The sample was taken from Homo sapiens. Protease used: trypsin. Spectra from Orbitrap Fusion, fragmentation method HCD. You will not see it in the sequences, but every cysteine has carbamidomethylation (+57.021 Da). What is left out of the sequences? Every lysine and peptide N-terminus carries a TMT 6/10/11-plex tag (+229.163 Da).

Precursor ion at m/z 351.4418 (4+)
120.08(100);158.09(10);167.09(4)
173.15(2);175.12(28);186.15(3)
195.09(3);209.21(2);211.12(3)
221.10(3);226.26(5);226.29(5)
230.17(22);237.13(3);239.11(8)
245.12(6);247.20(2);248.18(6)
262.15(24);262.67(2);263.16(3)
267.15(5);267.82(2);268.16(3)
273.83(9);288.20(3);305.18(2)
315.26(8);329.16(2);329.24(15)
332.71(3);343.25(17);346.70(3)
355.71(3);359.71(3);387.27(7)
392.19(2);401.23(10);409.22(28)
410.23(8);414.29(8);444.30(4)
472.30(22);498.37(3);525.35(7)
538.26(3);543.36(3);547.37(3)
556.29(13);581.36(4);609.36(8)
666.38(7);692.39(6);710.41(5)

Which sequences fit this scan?
LEHTHFFSR
Match confidence: 99%
Also possible: none found

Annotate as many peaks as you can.
120.08: imm(F); 158.09: y1-NH3+; 175.12: y1+; 211.12: int. HT-CO; 221.10: int. HT-H2O; 230.17: tag ion; 239.11: int. HT; 245.12: y2-NH3+; 262.15: y2+; 305.18: b3++; 315.26: a1+; 343.25: b1+; 346.70: b4-H2O++; 355.71: b4++; 392.19: y3-NH3+; 409.22: y3+; 444.30: a2+; 472.30: b2+; 556.29: y4+; 581.36: a3+; 609.36: b3+; 692.39: b4-H2O+; 710.41: b4+

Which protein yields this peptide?
Ester hydrolase C11orf54 (C11orf54, Q9H0W9), residues 264 to 272.